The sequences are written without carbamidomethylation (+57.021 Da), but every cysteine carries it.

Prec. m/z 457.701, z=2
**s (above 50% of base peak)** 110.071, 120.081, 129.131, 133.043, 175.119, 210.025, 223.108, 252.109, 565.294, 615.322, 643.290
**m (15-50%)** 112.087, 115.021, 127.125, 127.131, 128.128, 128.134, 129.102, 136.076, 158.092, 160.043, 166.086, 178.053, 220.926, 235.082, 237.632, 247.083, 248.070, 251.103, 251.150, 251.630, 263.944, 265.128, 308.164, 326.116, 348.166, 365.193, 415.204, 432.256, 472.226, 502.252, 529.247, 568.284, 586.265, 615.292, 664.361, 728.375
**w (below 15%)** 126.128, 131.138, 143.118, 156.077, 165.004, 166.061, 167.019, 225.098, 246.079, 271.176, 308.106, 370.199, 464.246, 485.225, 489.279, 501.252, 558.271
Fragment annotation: y1 = 166.086, y2 = 326.116, b2 = 252.109, b3 = 365.193, b4 = 502.252, b4++ = 251.630, y2-H2O = 308.106, b2-NH3 = 235.082, b3-NH3 = 348.166, b4-NH3 = 485.225, imm H = 110.071, imm F = 120.081, imm C(cam) = 133.043
Candidate: NHIHSCF
Match probability: 0.95
Close rivals: nothing close
PTMs: only the fixed ones
Bond coverage: 5 of 6
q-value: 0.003
From protein: Atlastin-3 (Atl3, Q91YH5)
Peptide ends: one end was not made by the enzyme

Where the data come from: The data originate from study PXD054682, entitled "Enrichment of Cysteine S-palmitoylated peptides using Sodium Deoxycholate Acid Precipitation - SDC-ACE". The study covers Acyrthosiphon pisum and Mus musculus. Conditions of this sample: material: tissue membrane protein fraction (pooled TMT mix of six tissues); tmt channels: kidney, heart, brain, liver, brown adipose tissue, white adipose tissue (2 replicates each), tissue mixture; extract: SDC-ACE enriched de-palmitoylated peptides; method: TMTpro labelling, high pH RP fractionation, Orbitrap Exploris 480, HCD; fraction: high pH fraction 01. The enzyme used for digestion was trypsin. Fragmentation by HCD.